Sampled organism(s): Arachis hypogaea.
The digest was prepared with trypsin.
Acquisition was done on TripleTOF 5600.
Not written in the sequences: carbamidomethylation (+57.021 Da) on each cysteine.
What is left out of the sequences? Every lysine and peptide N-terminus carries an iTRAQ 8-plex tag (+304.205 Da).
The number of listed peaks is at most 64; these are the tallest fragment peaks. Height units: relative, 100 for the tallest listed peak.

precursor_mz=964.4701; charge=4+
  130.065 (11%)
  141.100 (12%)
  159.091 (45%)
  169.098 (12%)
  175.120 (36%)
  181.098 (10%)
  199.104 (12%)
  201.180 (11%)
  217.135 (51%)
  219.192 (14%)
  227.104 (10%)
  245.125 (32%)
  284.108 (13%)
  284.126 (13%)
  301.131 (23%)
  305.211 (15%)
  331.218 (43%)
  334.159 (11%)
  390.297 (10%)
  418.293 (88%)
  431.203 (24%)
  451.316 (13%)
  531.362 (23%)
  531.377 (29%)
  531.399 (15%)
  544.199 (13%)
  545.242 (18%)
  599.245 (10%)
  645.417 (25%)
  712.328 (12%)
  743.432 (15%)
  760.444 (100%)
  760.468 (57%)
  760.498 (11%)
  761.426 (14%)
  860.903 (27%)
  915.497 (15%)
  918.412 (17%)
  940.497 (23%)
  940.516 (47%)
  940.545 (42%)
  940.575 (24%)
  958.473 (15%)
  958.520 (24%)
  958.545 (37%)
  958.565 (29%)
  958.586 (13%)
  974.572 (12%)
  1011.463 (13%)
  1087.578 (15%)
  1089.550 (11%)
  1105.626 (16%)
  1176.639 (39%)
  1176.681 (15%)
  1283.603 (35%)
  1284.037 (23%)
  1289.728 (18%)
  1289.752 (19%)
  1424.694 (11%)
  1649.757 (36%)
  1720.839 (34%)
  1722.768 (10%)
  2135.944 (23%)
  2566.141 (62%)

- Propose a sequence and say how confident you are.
  1. LINDPTFALPFWNWDAPEGMEMPAIFTDRR	0.99

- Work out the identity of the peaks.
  [(159.091, "imm(W)"), (175.120, "y1"), (245.125, "PF internal"), (305.211, "cleaved tag"), (331.218, "y2"), (390.297, "a1"), (418.293, "b1"), (431.203, "PFW internal"), (531.377, "b2"), (645.417, "b3"), (712.328, "y12++"), (743.432, "b4-NH3"), (760.444, "b4"), (860.903, "y15++"), (918.412, "y16++"), (940.545, "b6-H2O"), (958.520, "y8-NH3"), (958.545, "b6"), (1011.463, "y17++"), (1089.550, "y9-NH3"), (1105.626, "b7"), (1176.639, "b8"), (1283.603, "y21++"), (1289.752, "b9"), (1649.757, "y14"), (1720.839, "y15"), (2135.944, "y18"), (2566.141, "y21")]